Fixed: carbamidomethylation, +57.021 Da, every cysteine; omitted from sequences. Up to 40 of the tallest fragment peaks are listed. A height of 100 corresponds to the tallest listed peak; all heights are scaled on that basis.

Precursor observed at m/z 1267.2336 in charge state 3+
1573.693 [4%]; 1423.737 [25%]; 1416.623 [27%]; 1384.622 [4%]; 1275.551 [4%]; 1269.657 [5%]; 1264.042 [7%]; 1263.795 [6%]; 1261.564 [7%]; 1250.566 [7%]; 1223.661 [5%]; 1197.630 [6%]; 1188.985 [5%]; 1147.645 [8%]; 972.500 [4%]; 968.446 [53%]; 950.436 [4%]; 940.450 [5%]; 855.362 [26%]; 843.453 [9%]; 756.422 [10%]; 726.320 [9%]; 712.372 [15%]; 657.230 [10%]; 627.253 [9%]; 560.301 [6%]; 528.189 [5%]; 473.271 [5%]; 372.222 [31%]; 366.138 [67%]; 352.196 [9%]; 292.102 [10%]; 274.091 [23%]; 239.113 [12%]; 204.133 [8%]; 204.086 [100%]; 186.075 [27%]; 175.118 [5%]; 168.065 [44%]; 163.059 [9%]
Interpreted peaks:
mz,ion
204.133,y2
239.113,b2
352.196,b3
372.222,y4
473.271,y5
560.301,y6
627.253,b5
712.372,y15 2+
726.320,b6
756.422,y8
843.453,y9
855.362,b7
940.450,a8
950.436,b8-H2O
968.446,b8
972.500,y10
1188.985,b21 2+
1261.564,precursor-NH3 3+
1269.657,y13
1275.551,y25 2+
1384.622,y28-CH4SO 2+
1416.623,y28 2+
1423.737,y15
Suggested sequence: THLCDVEIPGQGPM(ox)CESNSTM(ox)PGPSLESPVSTPAGK (fairly high, 90%)
Chemical formula: C156H251N43O59S4
Precursor error: -1.5 ppm
Cleavages seen: 16 of 35
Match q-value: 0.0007
Neutral mass: 3798.679 Da
Order not shown by the fragments: T1-H2, C4-D5, P9-Q11, G12-M21, P22-G23, P24-L26, P29-V30, P33-A34, G35-K36

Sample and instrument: The digestion used trypsin. Fragmentation mode: HCD.